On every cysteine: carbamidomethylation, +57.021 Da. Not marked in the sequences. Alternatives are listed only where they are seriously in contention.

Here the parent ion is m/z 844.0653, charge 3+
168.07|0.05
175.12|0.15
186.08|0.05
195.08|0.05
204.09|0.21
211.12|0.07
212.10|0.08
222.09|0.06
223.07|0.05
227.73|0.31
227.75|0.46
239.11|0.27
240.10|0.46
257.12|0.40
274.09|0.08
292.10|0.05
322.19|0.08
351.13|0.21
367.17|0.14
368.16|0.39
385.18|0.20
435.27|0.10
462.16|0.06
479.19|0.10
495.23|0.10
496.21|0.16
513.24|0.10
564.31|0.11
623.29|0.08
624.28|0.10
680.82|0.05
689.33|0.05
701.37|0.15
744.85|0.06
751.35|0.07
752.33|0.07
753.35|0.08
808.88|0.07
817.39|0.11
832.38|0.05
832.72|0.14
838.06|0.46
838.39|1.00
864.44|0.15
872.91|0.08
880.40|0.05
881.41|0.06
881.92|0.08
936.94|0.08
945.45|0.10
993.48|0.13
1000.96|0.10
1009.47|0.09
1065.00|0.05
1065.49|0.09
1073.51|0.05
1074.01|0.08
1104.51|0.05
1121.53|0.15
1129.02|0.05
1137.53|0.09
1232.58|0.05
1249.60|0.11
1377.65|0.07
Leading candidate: QQQQQQQQQQQQEYHELFR (99%)
Mods: none | Molecular formula: C106H160N36O37 | Theoretical neutral mass: 2529.1745 Da | Precursor mass error: -0.2 ppm | Share of listed intensity explained: 75% | Bond coverage: 16 of 18 | Order not shown by the fragments: none
Ions assigned: y1 (175.12); b2-H2O (239.11); b2-NH3 (240.10); b2 (257.12); y2 (322.19); b3-H2O (367.17); b3-NH3 (368.16); b3 (385.18); y3 (435.27); b4-H2O (495.23); b4-NH3 (496.21); b4 (513.24); y4 (564.31); b5-H2O (623.29); b5-NH3 (624.28); y10-NH3(2+) (680.82); y10(2+) (689.33); y5 (701.37); y11-NH3(2+) (744.85); b6-H2O (751.35); b6-NH3 (752.33); y11(2+) (753.35); y12-NH3(2+) (808.88); y12(2+) (817.39); precursor-H2O(3+) (838.06); precursor-NH3(3+) (838.39); y6 (864.44); y13-NH3(2+) (872.91); b7-NH3 (880.40); y14-NH3(2+) (936.94); y14(2+) (945.45); y7 (993.48); y15-NH3(2+) (1000.96); y15(2+) (1009.47); y16-NH3(2+) (1065.00); y16-NH3(2+) 13C (1065.49); y16(2+) (1073.51); y16(2+) 13C (1074.01); y8-NH3 (1104.51); y8 (1121.53); y17-NH3(2+) (1129.02); y17(2+) (1137.53); y9-NH3 (1232.58); y9 (1249.60); y10 (1377.65)

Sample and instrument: The proteins underwent trypsin digestion. Fragmentation mode: HCD.